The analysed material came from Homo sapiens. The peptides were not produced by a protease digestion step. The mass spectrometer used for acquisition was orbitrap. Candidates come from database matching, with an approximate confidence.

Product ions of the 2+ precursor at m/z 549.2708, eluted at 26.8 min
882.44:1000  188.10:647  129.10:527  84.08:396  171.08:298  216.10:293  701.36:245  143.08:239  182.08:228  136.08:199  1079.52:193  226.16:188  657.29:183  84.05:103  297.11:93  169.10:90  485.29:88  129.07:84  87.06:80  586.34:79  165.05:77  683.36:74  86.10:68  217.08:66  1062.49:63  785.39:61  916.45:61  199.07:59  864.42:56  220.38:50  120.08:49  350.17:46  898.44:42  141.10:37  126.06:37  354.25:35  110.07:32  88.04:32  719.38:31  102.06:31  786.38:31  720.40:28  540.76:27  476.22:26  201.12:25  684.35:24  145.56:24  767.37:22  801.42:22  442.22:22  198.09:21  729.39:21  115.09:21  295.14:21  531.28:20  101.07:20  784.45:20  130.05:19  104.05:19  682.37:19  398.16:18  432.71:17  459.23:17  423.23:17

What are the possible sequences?
NTPKKMTDY
Assignment confidence: 0.99

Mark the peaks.
182.08  y1
297.11  y2
398.16  y3
657.29  y5
785.39  y6
882.44  y7
216.10  b2
801.42  b7
916.45  b8
767.37  y6-H2O
864.42  y7-H2O
432.71  y7-H2O^2
198.09  b2-H2O
199.07  b2-NH3
295.14  b3-H2O
423.23  b4-H2O
682.37  b6-H2O
683.36  b6-NH3
898.44  b8-H2O
87.06  a1
188.10  a2
540.76  prec-NH3^2
217.08  int(TD)
226.16  int(PK)
354.25  int(PKK)
476.22  int(KMTD)
485.29  int(PKKM)
586.34  int(PKKMT)
701.36  int(PKKMTD)
84.08  K-NH3 immonium
88.04  D immonium
104.05  M immonium
136.08  Y immonium

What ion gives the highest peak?
The peak at m/z 882.44 is assigned to y7, which represents the last 7 residues (PKKMTDY), charge 1+.

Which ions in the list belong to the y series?
y1, y2, y3, y5, y6 and y7.